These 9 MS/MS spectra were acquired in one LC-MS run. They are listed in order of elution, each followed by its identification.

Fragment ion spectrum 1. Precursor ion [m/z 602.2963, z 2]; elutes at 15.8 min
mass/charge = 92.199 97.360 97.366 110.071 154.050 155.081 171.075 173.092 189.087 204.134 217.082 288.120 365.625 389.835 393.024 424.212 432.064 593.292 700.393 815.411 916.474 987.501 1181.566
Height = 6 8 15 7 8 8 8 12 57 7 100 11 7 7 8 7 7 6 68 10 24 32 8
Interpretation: SEATDPNAIASK (probable, 90%)
Identified fragments: int AT-H2O at 155.081, int AT at 173.092, a2 at 189.087, b2 at 217.082, b3 at 288.120, precursor-H2O++ at 593.292, y7 at 700.393, y8 at 815.411, y9 at 916.474, y10 at 987.501

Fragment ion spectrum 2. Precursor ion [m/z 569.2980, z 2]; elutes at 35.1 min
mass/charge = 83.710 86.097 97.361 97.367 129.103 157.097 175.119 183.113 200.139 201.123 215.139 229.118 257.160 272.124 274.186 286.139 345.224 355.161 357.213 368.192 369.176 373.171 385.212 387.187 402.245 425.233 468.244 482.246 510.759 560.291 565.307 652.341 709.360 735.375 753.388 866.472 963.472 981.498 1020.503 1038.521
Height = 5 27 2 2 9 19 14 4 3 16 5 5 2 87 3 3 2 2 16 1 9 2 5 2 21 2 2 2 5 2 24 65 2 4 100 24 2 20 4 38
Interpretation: VGDLTSYGAVR (secure, 99%)
Identified fragments: imm. L/I at 86.097, a2 at 129.103, b2 at 157.097, y1 at 175.119, int DL-CO at 201.123, int LT at 215.139, int DL at 229.118, y2-NH3 at 257.160, b3 at 272.124, y2 at 274.186, int GDL at 286.139, y3 at 345.224, a4 at 357.213, y7-H2O++ at 368.192, b4 at 385.212, int GDLT at 387.187, y4 at 402.245, b5-H2O at 468.244, y9-H2O++ at 482.246, y10-H2O++ at 510.759, precursor-H2O++ at 560.291, y5 at 565.307, y6 at 652.341, y7-H2O at 735.375, y7 at 753.388, y8 at 866.472, b10 at 963.472, y9 at 981.498, y10-H2O at 1020.503, y10 at 1038.521

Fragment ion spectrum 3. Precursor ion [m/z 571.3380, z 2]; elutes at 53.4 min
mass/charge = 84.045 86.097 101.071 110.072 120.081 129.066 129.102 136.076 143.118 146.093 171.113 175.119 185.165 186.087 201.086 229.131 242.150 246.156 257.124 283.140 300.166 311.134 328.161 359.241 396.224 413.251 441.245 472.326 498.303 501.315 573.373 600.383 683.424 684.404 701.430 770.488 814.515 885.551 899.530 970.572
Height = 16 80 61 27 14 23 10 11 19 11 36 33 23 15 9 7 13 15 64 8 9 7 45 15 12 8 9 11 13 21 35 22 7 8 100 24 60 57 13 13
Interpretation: AGQAIQTLLAR (secure, 99%)
Identified fragments: imm. Q-NH3 at 84.045, imm. L/I at 86.097, a2 at 101.071, b2 at 129.066, y1 at 175.119, int GQ at 186.087, a3 at 229.131, int IQ at 242.150, y2 at 246.156, b3 at 257.124, a4 at 300.166, b4-NH3 at 311.134, b4 at 328.161, y3 at 359.241, a5 at 413.251, b5 at 441.245, y4 at 472.326, y9-H2O++ at 498.303, y5 at 573.373, y6-H2O at 683.424, y6-NH3 at 684.404, y6 at 701.430, y7 at 814.515, y8 at 885.551

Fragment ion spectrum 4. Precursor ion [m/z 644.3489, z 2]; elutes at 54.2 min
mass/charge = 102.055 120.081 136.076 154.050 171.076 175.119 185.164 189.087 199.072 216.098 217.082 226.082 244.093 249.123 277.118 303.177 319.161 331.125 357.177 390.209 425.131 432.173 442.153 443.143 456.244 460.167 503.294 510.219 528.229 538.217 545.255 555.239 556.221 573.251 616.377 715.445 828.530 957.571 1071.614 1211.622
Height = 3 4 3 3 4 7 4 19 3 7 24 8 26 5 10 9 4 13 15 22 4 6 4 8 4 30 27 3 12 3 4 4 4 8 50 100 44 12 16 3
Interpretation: SENEIVILSGAR (secure, 99%)
Identified fragments: imm. E at 102.055, y1 at 175.119, a2 at 189.087, b2-H2O at 199.072, int SGA at 216.098, b2 at 217.082, int EN-H2O at 226.082, int EN at 244.093, y3 at 303.177, b3 at 331.125, int NEI at 357.177, y4 at 390.209, a4 at 432.173, b4-H2O at 442.153, b4-NH3 at 443.143, int NEIV at 456.244, b4 at 460.167, y5 at 503.294, a5 at 545.255, b5-H2O at 555.239, b5-NH3 at 556.221, b5 at 573.251, y6 at 616.377, y7 at 715.445, y8 at 828.530, y9 at 957.571, y10 at 1071.614

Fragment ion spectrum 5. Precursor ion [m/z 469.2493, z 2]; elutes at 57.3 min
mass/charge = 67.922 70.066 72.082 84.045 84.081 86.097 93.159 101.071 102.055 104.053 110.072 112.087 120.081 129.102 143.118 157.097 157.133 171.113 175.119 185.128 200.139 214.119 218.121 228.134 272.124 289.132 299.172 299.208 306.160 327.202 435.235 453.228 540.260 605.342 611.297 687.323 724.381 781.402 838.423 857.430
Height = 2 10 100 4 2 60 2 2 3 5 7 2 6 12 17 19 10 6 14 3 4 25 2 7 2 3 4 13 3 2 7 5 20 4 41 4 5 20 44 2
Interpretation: VGGLASFMR (secure, 99%)
Identified fragments: imm. V at 72.082, imm. L/I at 86.097, imm. M at 104.053, imm. R-NH3 at 112.087, imm. F at 120.081, a2 at 129.102, int GL-CO at 143.118, b2 at 157.097, int LA-CO at 157.133, int GL at 171.113, y1 at 175.119, int LA at 185.128, b3 at 214.119, int GGL at 228.134, y2-NH3 at 289.132, int GGLA at 299.172, a4 at 299.208, y2 at 306.160, b4 at 327.202, y3 at 453.228, y4 at 540.260, y5 at 611.297, y6 at 724.381, y7 at 781.402, y8 at 838.423

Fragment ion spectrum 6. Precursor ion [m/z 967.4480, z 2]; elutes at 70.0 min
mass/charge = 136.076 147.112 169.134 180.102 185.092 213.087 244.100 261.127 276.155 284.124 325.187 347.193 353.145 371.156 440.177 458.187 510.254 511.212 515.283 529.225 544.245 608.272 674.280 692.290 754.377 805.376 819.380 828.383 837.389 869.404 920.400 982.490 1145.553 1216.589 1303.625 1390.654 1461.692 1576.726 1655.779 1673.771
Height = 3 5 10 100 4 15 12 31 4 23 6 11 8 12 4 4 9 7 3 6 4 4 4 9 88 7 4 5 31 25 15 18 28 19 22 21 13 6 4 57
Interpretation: LM(ox)PDASSAYIDPFYAEK (secure, 99%)
Identified fragments: imm. Y at 136.076, y1 at 147.112, int PD-CO at 185.092, int PD at 213.087, b2 at 261.127, y2 at 276.155, int PDA at 284.124, y3 at 347.193, int PDAS at 371.156, int PDASS at 458.187, y4 at 510.254, int PDASSA at 529.225, b5 at 544.245, int PFYAE at 608.272, y6 at 754.377, y15-H2O++ at 828.383, y15++ at 837.389, y7 at 869.404, y8 at 982.490, y9 at 1145.553, y10 at 1216.589, y11 at 1303.625, y12 at 1390.654, y13 at 1461.692, y14 at 1576.726, y15 at 1673.771

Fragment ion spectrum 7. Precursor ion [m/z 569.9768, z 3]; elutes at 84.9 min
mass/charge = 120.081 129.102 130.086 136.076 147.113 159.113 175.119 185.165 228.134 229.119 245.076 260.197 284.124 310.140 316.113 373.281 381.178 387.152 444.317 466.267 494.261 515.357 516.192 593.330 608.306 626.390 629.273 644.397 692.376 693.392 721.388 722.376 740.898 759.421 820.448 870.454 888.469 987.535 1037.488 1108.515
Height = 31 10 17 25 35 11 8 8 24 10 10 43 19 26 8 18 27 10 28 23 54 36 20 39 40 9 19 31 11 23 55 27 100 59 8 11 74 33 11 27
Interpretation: GGLPPDALVEDEAAILK (secure, 99%)
Identified fragments: y1-H2O at 129.102, y1-NH3 at 130.086, y1 at 147.113, b3 at 228.134, int VE at 229.119, int ED at 245.076, y2 at 260.197, int PDA at 284.124, int PPD at 310.140, int DEA at 316.113, y3 at 373.281, int PPDA at 381.178, int DEAA at 387.152, y4 at 444.317, int PPDAL at 494.261, y5 at 515.357, int PPDALV at 593.330, b7 at 608.306, y6-H2O at 626.390, y6 at 644.397, y13++ at 692.376, a8 at 693.392, b8 at 721.388, y14++ at 740.898, y7 at 759.421, b9 at 820.448, y8-H2O at 870.454, y8 at 888.469, y9 at 987.535

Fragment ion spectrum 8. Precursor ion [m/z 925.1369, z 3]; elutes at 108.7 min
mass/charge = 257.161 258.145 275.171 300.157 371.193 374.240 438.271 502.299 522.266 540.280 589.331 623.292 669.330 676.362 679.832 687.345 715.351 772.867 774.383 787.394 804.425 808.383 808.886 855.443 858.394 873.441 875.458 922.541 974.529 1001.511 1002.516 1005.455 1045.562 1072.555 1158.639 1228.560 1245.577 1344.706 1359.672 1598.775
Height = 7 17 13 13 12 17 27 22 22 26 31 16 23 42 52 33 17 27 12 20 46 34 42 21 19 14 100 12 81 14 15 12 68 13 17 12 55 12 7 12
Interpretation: AGGTGPVFSVQDEIADALAVAQSSGAVQK (secure, 99%)
Identified fragments: y2-H2O at 257.161, y2-NH3 at 258.145, y2 at 275.171, int IAD at 300.157, int IADA at 371.193, y3 at 374.240, y5 at 502.299, b7-H2O at 522.266, b7 at 540.280, y6 at 589.331, b8-H2O at 669.330, y7 at 676.362, b8 at 687.345, b9 at 774.383, y8-NH3 at 787.394, y8 at 804.425, b10-H2O at 855.443, b10 at 873.441, y9 at 875.458, y10 at 974.529, b11 at 1001.511, b11 M+1 at 1002.516, y11 at 1045.562, y12 at 1158.639, b13-NH3 at 1228.560, b13 at 1245.577, y14 at 1344.706

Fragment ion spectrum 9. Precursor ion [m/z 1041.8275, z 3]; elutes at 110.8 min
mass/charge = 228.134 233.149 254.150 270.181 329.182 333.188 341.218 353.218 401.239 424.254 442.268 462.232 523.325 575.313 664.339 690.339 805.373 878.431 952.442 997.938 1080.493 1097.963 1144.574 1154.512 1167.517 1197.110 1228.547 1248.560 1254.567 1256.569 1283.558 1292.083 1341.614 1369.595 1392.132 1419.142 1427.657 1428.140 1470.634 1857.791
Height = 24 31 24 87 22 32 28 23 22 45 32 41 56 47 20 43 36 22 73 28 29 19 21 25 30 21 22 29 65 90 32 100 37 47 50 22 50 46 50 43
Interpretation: GIVATVAGFLAEHGCNITDSSQFDDIETGR (probable, 90%)
Identified fragments: int NI at 228.134, b3 at 270.181, int NIT at 329.182, y3 at 333.188, b4 at 341.218, b5-H2O at 424.254, b5 at 442.268, y4 at 462.232, b6-H2O at 523.325, y5 at 575.313, y6 at 690.339, y7 at 805.373, y8 at 952.442, y18++ at 997.938, y9 at 1080.493, y20++ at 1097.963, y21++ at 1154.512, y10 at 1167.517, y11 at 1254.567, y23++ at 1256.569, y24-NH3++ at 1283.558, y24++ at 1292.083, y25++ at 1341.614, y12 at 1369.595, y26++ at 1392.132, y27-NH3++ at 1419.142, y27++ at 1427.657, y13 at 1470.634, y17 at 1857.791

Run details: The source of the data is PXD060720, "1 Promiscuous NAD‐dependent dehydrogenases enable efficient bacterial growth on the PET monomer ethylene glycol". The sample was sourced from Paracoccus denitrificans SD1. The study asks which enzymes let Paracoccus denitrificans grow on the PET monomer ethylene glycol. Label-free whole-cell proteomics compared cells grown on ethylene glycol with cells grown on glyoxylate, and also profiled laboratory-evolved strains grown on ethylene glycol. Experimental condition: material: cells. Cleavage enzyme: trypsin. Instrument used: Orbitrap Exploris 480. Fragmentation used: HCD.